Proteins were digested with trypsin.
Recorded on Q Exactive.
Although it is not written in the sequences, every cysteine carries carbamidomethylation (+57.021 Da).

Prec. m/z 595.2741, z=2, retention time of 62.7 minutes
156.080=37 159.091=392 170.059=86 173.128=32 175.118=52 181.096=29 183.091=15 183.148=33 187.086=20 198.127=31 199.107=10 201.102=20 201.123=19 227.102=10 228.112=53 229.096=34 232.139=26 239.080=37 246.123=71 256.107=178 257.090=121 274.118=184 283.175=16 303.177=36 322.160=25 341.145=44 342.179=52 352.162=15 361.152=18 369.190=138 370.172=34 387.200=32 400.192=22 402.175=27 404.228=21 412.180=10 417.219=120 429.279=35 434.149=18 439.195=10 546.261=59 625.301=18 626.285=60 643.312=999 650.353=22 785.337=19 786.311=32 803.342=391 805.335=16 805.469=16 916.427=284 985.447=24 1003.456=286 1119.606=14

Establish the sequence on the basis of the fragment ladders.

Since the precursor at m/z 595.2741 has charge 2+, its neutral mass is 1188.534 Da.

y series from the C-terminal end, starting value H2O + H+ (19.018):
y1 175.118: +156.100 = R
y2 232.139: +57.021 = G
y3 303.177: +71.038 = A
y4 417.219: +114.042 = N
y5 546.261: +129.042 = E
y6 643.312: +97.051 = P
y7 803.342: +160.030 = C(+57.02)
y8 916.427: +113.085 = L/I
y9 1003.456: +87.029 = S
Interval from the last y ion to the full peptide (MH+): 186.08 = W

The b ions, taken from the N-terminus, build up from a proton (1.007):
b2 274.118: +273.111 = a gap consistent with C(+57.02) + L/I, or S + W
b3 387.200: +113.082 = L/I

Sequence matched: WSLCPENAGR (theoretical mass 1188.535 Da). The masses do not tell L from I, so that choice is not read from the ladders.

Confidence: 99%
Fragment ions:
- y(6), 643.312
- immonium W, 159.091
- y(7), 803.342
- y(9), 1003.456
- y(8), 916.427
- b(2), 274.118
- b(2)-18, 256.107
- b(3)-18, 369.190
- y(4), 417.219
- a(2), 246.123
- y(5), 546.261
- y(1), 175.118
- internal PEN, 341.145
- y(3), 303.177
- internal SL-28, 173.128
- y(7)-17, 786.311
- b(3), 387.200
- y(7)^2+, 402.175
- y(2), 232.139
- y(6)^2+, 322.160
- y(9)-18, 985.447
- y(4)-17, 400.192
- internal SL, 201.123
- y(7)-18, 785.337
- y(6)-18, 625.301
- internal SLC, 361.152
- internal PE, 227.102
- internal PE-28, 199.107
- internal PENA, 412.180